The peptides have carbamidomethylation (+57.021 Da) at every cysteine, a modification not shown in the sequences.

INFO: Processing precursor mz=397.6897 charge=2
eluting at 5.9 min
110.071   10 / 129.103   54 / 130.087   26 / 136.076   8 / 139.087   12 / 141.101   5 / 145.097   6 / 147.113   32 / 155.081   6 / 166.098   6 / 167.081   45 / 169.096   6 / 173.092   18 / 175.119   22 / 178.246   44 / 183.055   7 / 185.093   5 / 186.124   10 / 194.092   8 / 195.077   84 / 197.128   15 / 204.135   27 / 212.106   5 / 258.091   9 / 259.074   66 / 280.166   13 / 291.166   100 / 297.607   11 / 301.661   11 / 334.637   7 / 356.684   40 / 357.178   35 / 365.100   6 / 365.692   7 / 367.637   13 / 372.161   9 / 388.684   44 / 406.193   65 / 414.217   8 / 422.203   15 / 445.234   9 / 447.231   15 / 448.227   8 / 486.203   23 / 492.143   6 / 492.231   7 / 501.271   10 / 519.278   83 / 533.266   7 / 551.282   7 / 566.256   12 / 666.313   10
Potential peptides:
#1 QM[Oxidation]LDSGK [high, 99%]
Modified residues: oxidation on M2
Molecular formula: C31H55N9O13S
Precursor error: +1.1 ppm
Backbone bonds with an ion: 6 of 6
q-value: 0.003
From protein: Uncharacterized protein (Moth_0317, Q2RLN8)
Location: 17-23
Taxon: Moorella thermoacetica
Measured neutral mass: 793.365 Da
Order taken from the database: none
Fragment matches: y1 147.11, y2 204.14, y3 291.17, y4 406.19, y5 519.28, y6 666.31, y1-H2O 129.10, y1-NH3 130.09, y2-H2O 186.12, y5-H2O 501.27, b2-H2O 258.09, b2-NH3 259.07, b3-NH3 372.16, b4-H2O 486.20, parent-CH4SO^2 365.69, parent-H2O^2 388.68

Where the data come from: Organism(s): Moorella thermoacetica ATCC 39073. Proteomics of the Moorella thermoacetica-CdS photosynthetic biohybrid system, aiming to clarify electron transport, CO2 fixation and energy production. Sample details: strain: ATCC 39073. The peptides result from digestion with trypsin. Setup: Orbitrap Fusion Lumos, HCD.